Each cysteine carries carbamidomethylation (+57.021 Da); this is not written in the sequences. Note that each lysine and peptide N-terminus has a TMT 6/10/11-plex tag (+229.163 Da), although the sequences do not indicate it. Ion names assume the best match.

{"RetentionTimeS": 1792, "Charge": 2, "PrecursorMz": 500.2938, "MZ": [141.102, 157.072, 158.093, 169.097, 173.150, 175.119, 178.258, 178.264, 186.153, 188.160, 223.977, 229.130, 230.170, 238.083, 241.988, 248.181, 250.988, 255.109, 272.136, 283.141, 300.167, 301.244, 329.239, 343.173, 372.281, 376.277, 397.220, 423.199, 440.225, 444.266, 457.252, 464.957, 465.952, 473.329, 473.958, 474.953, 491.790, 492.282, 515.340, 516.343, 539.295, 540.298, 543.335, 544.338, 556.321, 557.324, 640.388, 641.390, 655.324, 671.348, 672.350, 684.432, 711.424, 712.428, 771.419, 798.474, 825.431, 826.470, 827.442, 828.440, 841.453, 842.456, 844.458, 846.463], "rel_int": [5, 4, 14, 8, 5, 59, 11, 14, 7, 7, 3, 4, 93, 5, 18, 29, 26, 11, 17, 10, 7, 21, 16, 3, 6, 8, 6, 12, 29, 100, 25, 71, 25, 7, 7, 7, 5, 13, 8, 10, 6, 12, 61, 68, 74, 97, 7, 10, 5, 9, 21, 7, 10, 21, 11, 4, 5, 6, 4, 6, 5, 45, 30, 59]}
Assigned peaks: 444.266 is b2, 230.170 is tag ion, 556.321 is y5, 543.335 is b3, 175.119 is y1, 440.225 is y4-NH3, 457.252 is y4, 301.244 is a1, 272.136 is y2-NH3, 329.239 is b1, 158.093 is y1-NH3, 711.424 is b5, 283.141 is int. PAN, 671.348 is y6, 515.340 is a3, 640.388 is b4, 539.295 is y5-NH3, 229.130 is y4++, 343.173 is y3-NH3
Proposed peptide: VDVPANR
Match confidence: 0.99
Competing matches: -
Modifications: only the fixed ones; Source protein: Phenylalanine--tRNA ligase beta subunit (Farsb, A0A9J7F7M2); Measured neutral mass: 998.573 Da

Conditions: This one is from Cricetulus griseus. The sample: tmt channels: CHO-K1-IgG cells, CHL-YN-IgG cells, lung tissue (triplicates); fraction: 24. Protease: trypsin. The peptide ions were fragmented by HCD; the mass spectrometer was Orbitrap Fusion Lumos.